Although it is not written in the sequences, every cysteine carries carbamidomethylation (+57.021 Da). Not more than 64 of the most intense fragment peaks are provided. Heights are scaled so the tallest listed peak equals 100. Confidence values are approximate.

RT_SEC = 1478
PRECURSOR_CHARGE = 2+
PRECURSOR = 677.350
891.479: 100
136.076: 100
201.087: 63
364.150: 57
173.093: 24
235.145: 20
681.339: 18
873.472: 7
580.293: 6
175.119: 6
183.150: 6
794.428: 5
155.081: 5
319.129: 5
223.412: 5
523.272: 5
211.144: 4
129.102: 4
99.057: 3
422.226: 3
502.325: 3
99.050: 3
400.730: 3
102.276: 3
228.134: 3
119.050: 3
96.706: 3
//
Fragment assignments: 129.102 y1-18 | 136.076 Y immonium | 173.093 a2 | 183.150 PL-28 internal | 201.087 b2 | 211.144 PL internal | 364.150 b3 | 422.226 y4 | 523.272 y5 | 580.293 y6 | 681.339 y7 | 794.428 y8 | 873.472 y9-18 | 891.479 y9
Hits: {"AEYVPLTGTSTSK": "99%"}
Modifications: none | Formula: C59H96N14O22 | Monoisotopic mass: 1352.6824 Da | Intensity explained: 86% | Backbone bonds with an ion: 8 of 12 | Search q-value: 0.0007 | Species: Sordaria macrospora | Precursor neutral mass: 1352.685 Da

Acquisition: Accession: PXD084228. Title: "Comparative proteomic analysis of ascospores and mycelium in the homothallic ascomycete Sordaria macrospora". Sample from Sordaria macrospora. Conditions of this sample: genotype: wild type; medium: SWG medium. Digestion enzyme: trypsin. MS2 spectra: HCD, acquired on Q Exactive HF.